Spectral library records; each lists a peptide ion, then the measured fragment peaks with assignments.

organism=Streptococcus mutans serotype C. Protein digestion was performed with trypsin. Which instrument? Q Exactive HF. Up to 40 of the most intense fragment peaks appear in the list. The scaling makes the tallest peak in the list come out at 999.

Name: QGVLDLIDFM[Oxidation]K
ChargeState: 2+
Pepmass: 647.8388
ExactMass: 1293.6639
mass_to_charge: [101.071, 120.081, 129.102, 130.086, 136.076, 147.112, 168.077, 169.060, 169.133, 186.087, 197.128, 229.118, 240.135, 267.146, 268.128, 285.155, 294.148, 342.202, 353.218, 377.218, 441.217, 457.230, 492.243, 495.254, 496.240, 556.243, 605.326, 606.830, 607.341, 669.329, 693.391, 718.418, 782.405, 833.440, 836.447, 890.516, 897.435, 946.527, 947.516, 1010.518]
i: [100, 999, 286, 106, 102, 171, 189, 90, 119, 254, 101, 149, 118, 198, 257, 314, 161, 97, 90, 159, 187, 87, 190, 174, 184, 289, 135, 166, 82, 138, 123, 197, 172, 271, 153, 86, 222, 217, 85, 143]
label: ["a1", "imm F", "y1-H2O", "y1-NH3", null, "y1", "b2-H2O", "b2-NH3", null, "b2", null, "int(LD)", null, "b3-H2O", "b3-NH3", "b3", "y2", "int(LDL)", null, "y3-CH4SO", "y3", "int(DLID)", "y4-CH4SO", "b5-H2O", "b5-NH3", "y4", "y5-CH4SO", null, null, "y5", null, null, "y6", "y7-CH4SO", "b8-H2O", null, "y7", "y8-CH4SO", null, "y8"]
Conf.: 99%